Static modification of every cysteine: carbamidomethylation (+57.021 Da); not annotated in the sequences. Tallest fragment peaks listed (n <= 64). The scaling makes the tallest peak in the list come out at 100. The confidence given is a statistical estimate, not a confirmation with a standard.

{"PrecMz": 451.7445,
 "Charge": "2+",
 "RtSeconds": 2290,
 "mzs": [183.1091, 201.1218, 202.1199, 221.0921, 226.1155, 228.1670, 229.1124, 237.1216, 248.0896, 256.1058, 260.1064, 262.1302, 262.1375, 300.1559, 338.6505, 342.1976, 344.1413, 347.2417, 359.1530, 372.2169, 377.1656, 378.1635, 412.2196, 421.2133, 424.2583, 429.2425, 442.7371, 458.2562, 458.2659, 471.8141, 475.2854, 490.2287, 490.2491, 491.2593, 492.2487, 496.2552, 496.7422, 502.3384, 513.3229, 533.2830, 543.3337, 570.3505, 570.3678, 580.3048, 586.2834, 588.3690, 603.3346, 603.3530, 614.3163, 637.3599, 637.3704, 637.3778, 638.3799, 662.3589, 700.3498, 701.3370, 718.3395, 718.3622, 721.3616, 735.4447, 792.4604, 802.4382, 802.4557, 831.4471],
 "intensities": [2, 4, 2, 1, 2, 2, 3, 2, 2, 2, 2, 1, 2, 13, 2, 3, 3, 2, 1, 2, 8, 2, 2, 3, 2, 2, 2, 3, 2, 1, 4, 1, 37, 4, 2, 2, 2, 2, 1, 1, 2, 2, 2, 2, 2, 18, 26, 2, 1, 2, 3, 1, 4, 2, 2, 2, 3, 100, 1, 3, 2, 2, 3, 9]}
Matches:
  ALDILDDK, high
Mods: none | Precursor mass error: -1.3 ppm | Matched intensity: 62% | Bonds covered: 6 of 7 | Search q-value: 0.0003 | Protein's organism: Candidatus Lokiarchaeum | Observed mass: 901.474 Da | Order taken from the database: D7-K8
Peak annotations: y(2) = 262.1375; b(3) = 300.1559; y(3)-18 = 359.1530; y(3) = 377.1656; prec-18(2+) = 442.7371; y(4) = 490.2491; y(5) = 603.3346; y(6)-18 = 700.3498; y(6)-17 = 701.3370; y(6) = 718.3622; y(7) = 831.4471

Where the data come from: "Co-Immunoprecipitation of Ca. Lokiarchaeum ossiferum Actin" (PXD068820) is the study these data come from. Sample origin: Candidatus Lokiarchaeum ossiferum. The enzyme used for digestion was trypsin. For these measurements the instrument was timsTOF HT.